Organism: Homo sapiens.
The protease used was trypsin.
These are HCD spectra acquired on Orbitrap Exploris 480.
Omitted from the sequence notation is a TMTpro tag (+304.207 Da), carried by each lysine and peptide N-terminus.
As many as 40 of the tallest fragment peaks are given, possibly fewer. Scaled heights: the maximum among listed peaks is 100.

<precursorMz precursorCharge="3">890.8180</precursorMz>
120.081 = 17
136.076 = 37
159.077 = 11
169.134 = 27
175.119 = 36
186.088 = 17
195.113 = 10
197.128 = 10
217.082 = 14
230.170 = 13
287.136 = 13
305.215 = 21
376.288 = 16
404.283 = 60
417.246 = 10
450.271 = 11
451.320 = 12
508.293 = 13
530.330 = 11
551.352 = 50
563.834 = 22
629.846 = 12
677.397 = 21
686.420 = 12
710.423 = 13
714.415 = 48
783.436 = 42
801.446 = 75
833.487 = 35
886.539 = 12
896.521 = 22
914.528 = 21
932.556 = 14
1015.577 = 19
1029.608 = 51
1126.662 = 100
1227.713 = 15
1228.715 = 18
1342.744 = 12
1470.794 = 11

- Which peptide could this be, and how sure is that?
  VFYSITGQGADTPPVGVFIIER, 99%

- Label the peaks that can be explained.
  120.081 → Imm-F
136.076 → Imm-Y
159.077 → int(TG)
169.134 → int(PV-CO)
175.119 → y1
186.088 → int(GQ)
195.113 → int(PP)
197.128 → int(PV)
217.082 → int(DT)
287.136 → y2-NH3
305.215 → whole tag
376.288 → a1
404.283 → b1
417.246 → y3
450.271 → int(PPVGV)
530.330 → y4
551.352 → b2
563.834 → y10++
677.397 → y5
686.420 → a3
714.415 → b3
783.436 → b4-H2O
801.446 → b4
833.487 → y7
886.539 → a5
896.521 → b5-H2O
914.528 → b5
932.556 → y8
1015.577 → b6
1029.608 → y9
1126.662 → y10
1227.713 → y11
1228.715 → y11 isotope
1342.744 → y12
1470.794 → y14

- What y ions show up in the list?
  y1, y3, y4, y5, y7, y8, y9, y10, y11, y12 and y14.

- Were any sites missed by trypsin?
  None were missed.

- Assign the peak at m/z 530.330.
  The peak at m/z 530.330 belongs to y4, i.e. the last 4 residues (IIER), charge 1+.

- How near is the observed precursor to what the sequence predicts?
  The expected m/z is 890.8203, making the error -2.5 ppm.